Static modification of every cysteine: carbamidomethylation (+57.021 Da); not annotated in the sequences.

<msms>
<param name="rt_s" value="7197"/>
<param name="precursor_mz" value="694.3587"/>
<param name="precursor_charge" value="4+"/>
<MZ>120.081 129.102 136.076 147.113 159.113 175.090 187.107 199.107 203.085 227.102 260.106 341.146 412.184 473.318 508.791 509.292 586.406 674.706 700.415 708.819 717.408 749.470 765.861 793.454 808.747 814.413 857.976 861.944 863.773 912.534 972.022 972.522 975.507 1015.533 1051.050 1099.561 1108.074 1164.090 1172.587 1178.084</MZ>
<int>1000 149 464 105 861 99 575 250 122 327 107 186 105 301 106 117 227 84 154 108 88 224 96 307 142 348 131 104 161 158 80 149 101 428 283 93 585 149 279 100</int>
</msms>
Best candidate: SVFPENASNNEWARFLYYLGRIK
Confidence: 99%
PTMs: none
Chemical formula: C129H188N34O35
Calculated mass: 2773.3976 Da
Mass error: +2.9 ppm
Explained intensity: 84%
Bond coverage: 15 of 22
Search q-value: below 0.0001
Species: Trichoplusia ni
Neutral mass: 2773.406 Da
Stretches of unproven order: S1-V2, A13-L16, G20-I22
Fragment annotation: 147.113 = y1, 473.318 = y4, 586.406 = y5, 749.470 = y6, 912.534 = y7, 700.415 = y11(2+), 793.454 = y12(2+), 857.976 = y13(2+), 972.022 = y15(2+), 1015.533 = y16(2+), 1051.050 = y17(2+), 1108.074 = y18(2+), 1172.587 = y19(2+), 814.413 = y20(3+), 187.107 = b2, 129.102 = y1-H2O, 1099.561 = y18-NH3(2+), 1164.090 = y19-NH3(2+), 159.113 = a2, 199.107 = int PE-CO, 227.102 = int PE, 341.146 = int PEN, 412.184 = int PENA, 120.081 = imm(F), 136.076 = imm(Y), 972.522 = y15(2+) 13C

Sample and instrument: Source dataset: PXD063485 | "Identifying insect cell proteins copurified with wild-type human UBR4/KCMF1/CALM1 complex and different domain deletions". This sample is of Trichoplusia ni origin. Sample conditions: strain: High Five cells; material: purified recombinant human UBR4/KCMF1/CALM1 complex with copurified insect proteins; extract: HisTrap affinity and size-exclusion purification. The enzyme used for digestion was trypsin. Instrument = Orbitrap Exploris 480; fragmentation = HCD.